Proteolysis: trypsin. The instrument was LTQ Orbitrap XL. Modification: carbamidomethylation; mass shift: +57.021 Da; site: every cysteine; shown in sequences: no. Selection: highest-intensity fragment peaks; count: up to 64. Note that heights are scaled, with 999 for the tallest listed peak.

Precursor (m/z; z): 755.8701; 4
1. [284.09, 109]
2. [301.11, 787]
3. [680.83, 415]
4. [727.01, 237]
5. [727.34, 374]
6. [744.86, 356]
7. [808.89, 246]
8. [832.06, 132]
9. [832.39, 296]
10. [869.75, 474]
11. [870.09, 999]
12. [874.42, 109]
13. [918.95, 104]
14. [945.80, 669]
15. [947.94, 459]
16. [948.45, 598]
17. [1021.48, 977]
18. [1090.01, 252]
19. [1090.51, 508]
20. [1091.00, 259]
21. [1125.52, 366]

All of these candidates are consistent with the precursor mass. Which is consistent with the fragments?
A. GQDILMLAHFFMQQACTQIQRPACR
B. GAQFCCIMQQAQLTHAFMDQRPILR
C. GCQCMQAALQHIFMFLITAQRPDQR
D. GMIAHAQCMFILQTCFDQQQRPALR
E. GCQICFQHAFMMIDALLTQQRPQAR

A, i.e. GQDILMLAHFFMQQACTQIQRPACR. Matches among the b and y ions: 13 for A, 0 for B, 0 for C, 0 for D and 0 for E.

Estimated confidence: near certain
Assignments:
  870.09 y21+++ M+1
  1021.48 y16++
  301.11 b3
  945.80 y23+++
  948.45 y15++ M+1
  1090.51 y17++ M+1
  869.75 y21+++
  947.94 y15++
  680.83 y11++
  727.34 y17+++ M+1
  1125.52 y18++
  744.86 y12++
  832.39 y20+++ M+1
  1090.01 y17++
  808.89 y13++
  727.01 y17+++
  832.06 y20+++
  874.42 y14++
  284.09 b3-NH3